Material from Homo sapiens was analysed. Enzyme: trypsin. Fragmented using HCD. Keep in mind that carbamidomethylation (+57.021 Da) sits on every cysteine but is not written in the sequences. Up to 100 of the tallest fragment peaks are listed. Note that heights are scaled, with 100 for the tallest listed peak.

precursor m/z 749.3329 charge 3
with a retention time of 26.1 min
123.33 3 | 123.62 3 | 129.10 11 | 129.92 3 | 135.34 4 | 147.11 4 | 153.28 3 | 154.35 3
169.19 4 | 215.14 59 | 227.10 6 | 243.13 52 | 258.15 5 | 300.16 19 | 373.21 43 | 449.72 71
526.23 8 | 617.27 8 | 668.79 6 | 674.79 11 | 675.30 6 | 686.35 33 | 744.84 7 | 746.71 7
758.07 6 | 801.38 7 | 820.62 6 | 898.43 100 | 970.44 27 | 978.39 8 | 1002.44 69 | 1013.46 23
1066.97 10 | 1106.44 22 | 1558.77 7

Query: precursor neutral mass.
Neutral mass: 2244.977 Da; formula: (m/z − 1.00728) × 3.

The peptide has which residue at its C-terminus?
The residue is lysine (K).

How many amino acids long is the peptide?
Residues: 20.

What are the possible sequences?
LEGAEEEKM(ox)EADPDGQQPEK
Posterior probability: 99%

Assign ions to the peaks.
| m/z | ion |
|---|---|
| 147.11 | y1 |
| 373.21 | y3 |
| 686.35 | y6 |
| 801.38 | y7 |
| 898.43 | y8 |
| 449.72 | y8²⁺ |
| 1013.46 | y9 |
| 744.84 | y13²⁺ |
| 1002.44 | y18²⁺ |
| 1066.97 | y19²⁺ |
| 243.13 | b2 |
| 300.16 | b3 |
| 617.27 | b11²⁺ |
| 674.79 | b12²⁺ |
| 129.10 | y1-H2O |
| 258.15 | y2-H2O |
| 970.44 | y18-CH4SO²⁺ |
| 215.14 | a2 |
| 227.10 | int PE |
| 526.23 | int PDGQQ |

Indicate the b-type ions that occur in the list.
b2, b3, b11 and b12.

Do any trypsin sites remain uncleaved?
Missed cleavages: 1; C-terminal to K8.